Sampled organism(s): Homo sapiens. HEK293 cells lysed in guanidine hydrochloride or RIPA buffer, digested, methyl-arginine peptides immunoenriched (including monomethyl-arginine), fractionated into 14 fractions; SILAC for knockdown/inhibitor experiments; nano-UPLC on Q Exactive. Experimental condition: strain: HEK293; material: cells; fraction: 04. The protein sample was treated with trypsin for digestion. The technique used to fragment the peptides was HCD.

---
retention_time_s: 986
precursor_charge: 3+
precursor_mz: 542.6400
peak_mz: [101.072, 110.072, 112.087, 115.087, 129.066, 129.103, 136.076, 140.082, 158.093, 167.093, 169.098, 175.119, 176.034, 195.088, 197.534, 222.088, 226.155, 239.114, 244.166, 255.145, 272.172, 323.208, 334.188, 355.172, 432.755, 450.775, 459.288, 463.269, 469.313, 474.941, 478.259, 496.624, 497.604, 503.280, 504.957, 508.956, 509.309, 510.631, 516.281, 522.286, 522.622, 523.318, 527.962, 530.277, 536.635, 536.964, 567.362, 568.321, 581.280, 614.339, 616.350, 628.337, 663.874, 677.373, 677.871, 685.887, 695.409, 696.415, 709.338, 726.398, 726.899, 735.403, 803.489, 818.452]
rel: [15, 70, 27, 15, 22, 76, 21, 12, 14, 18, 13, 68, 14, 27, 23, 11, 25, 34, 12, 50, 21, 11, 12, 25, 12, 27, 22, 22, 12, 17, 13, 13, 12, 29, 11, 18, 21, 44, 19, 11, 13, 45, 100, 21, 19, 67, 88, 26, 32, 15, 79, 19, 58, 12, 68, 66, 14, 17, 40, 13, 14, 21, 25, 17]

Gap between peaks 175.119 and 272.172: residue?
Observed difference: 97.053. Matching residue: proline (P). Residue mass: 97.053.

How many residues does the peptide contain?
Peptide length = 14 residues.

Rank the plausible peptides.
THRGEQPPRPVVPR
Match confidence: 0.99
Alternatives: n/a

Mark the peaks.
175.119 → y1
272.172 → y2
567.362 → y5
459.288 → y8(2+)
523.318 → y9(2+)
616.350 → y11(2+)
463.269 → y12(3+)
508.956 → y13(3+)
239.114 → b2
581.280 → b5
709.338 → b6
355.172 → b6(2+)
530.277 → b9(2+)
628.337 → b11(2+)
677.871 → b12(2+)
726.398 → b13(2+)
158.093 → y1-NH3
255.145 → y2-NH3
803.489 → y7-NH3
450.775 → y8-NH3(2+)
685.887 → y12-NH3(2+)
536.635 → parent-H2O(3+)
536.964 → parent-NH3(3+)
101.072 → imm(Q)
110.072 → imm(H)
112.087 → imm(R-NH3)
726.899 → b13(2+) M+1